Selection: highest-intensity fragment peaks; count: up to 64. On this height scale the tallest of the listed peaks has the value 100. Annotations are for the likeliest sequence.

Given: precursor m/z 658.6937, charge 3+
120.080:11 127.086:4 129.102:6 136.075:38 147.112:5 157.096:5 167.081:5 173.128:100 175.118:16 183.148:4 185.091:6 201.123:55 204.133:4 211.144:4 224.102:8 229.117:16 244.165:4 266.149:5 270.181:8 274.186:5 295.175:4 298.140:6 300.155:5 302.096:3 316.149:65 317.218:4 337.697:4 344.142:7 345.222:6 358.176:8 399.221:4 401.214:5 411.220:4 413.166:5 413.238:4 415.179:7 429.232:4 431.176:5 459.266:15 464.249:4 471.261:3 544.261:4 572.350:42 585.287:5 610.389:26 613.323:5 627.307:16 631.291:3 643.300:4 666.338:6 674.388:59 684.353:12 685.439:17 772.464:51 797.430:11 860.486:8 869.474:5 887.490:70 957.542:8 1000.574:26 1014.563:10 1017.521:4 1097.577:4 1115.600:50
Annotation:
147.112 → y(1) +K
204.133 → y(2) +G
317.218 → y(3) +L
464.249 → y(4) +M(ox)
674.388 → y(6) +PL
337.697 → y(6)^2
860.486 → y(8) +SV
957.542 → y(9) +P
1014.563 → y(10) +G
157.096 → b(2) +VG
270.181 → b(3) +L
684.353 → b(7)
797.430 → b(8) +I
1017.521 → b(10) +YG
610.389 → y(6)-CH4SO
666.338 → b(7)-H2O
129.102 → a(2)
300.155 → internal LDA
302.096 → internal DAD
358.176 → internal PLM(ox)
399.221 → internal GLLD
413.238 → internal LLDA
415.179 → internal LDAD
471.261 → internal PLM(ox)L
136.075 → imm Y
Leading candidate: VGLLDADIYGPSVPLM(ox)LGK
Assignment confidence: 0.50
Other contenders: VGLLDADIYGPSVPIM(ox)LGK - 0.50
These differ only by I and L, which have the same mass.
Measured neutral mass: 1973.059 Da

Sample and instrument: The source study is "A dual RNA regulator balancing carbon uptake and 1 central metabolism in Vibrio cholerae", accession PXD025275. The sample is from Vibrio cholerae O1 biovar El Tor str. N16961. The sample: material: cell lysate immunoprecipitate; genotype: wild type with SPA-tagged vcdP over-expression plasmid; treatment: anti-FLAG pull-down; medium: LB; time: mid-log phase. The peptides result from digestion with trypsin. Peptides were fragmented with HCD and the spectra were recorded on Q Exactive Plus.